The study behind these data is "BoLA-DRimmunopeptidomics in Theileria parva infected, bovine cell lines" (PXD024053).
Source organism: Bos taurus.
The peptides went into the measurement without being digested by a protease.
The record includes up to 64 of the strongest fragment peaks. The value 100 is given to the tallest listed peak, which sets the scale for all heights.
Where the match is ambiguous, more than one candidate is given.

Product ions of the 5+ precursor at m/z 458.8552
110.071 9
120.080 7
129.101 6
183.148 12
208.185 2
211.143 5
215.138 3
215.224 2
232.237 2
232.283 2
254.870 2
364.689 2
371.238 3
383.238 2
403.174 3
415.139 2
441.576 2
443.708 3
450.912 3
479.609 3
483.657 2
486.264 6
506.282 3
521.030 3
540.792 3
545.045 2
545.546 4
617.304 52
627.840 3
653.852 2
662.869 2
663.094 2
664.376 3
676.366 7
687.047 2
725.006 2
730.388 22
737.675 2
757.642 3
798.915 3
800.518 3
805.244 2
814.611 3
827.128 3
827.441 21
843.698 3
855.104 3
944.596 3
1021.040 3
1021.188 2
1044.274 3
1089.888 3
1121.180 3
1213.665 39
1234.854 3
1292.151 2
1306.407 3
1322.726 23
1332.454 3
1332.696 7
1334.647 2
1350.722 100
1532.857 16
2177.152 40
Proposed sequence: LPDRVLTFIRDHPLMDRPV
Conf.: 0.99
Chemical formula: C103H168N30O27S
Precursor error: -0.9 ppm
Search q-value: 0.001
From protein: Semaphorin-4F (SEMA4F, E1BF41)
Position in protein: 401-419
Organism: Bos taurus
Precursor neutral mass: 2289.240 Da
Order not shown by the fragments: D3-L6, T7-H12, P18-V19
Fragment assignments: 110.071 is H immonium, 120.080 is F immonium, 183.148 is a2, 211.143 is b2, 215.138 is y2, 371.238 is y3, 403.174 is MDR internal, 486.264 is y4, 617.304 is y5, 730.388 is y6, 798.915 is y13++, 827.441 is y7, 2177.152 is y18